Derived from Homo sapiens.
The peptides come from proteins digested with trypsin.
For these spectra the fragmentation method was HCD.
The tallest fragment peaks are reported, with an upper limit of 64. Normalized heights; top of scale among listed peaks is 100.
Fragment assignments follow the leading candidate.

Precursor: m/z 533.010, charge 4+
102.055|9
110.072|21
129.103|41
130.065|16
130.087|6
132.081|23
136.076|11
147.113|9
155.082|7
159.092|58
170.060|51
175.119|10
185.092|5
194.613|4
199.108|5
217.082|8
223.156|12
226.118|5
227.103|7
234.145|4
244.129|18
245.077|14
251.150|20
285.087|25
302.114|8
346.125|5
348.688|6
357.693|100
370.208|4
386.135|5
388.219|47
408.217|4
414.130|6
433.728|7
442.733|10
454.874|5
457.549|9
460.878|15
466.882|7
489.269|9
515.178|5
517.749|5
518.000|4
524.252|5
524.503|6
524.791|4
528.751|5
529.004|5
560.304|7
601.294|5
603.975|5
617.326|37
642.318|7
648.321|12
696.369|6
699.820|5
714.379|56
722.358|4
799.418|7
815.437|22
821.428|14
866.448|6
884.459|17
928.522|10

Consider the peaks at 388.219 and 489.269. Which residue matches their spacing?
The observed gap, 101.050, agrees with the residue mass of threonine (T), 101.048.

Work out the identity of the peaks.
147.113: y1, 234.145: y2, 388.219: y4, 194.613: y4++, 489.269: y5, 560.304: y6, 617.326: y7, 714.379: y8, 357.693: y8++, 408.217: y9++, 799.418: y17++, 648.321: y20+++, 302.114: b2, 129.103: y1-H2O, 130.087: y1-NH3, 370.208: y4-H2O, 696.369: y8-H2O, 348.688: y8-H2O++, 699.820: b13-NH3++, 528.751: precursor-NH3++++, 155.082: PG internal, 199.108: TP internal, 217.082: SE internal, 226.118: PGA internal, 245.077: DE internal, 346.125: DET internal, 102.055: imm(E), 159.092: imm(W), 529.004: precursor-NH3++++ isotope

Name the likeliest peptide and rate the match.
WDETPGRAKGSETPGATPGSK
P(correct): 99%

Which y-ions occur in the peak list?
y1, y2, y4, y5, y6, y7, y8, y9, y17 and y20.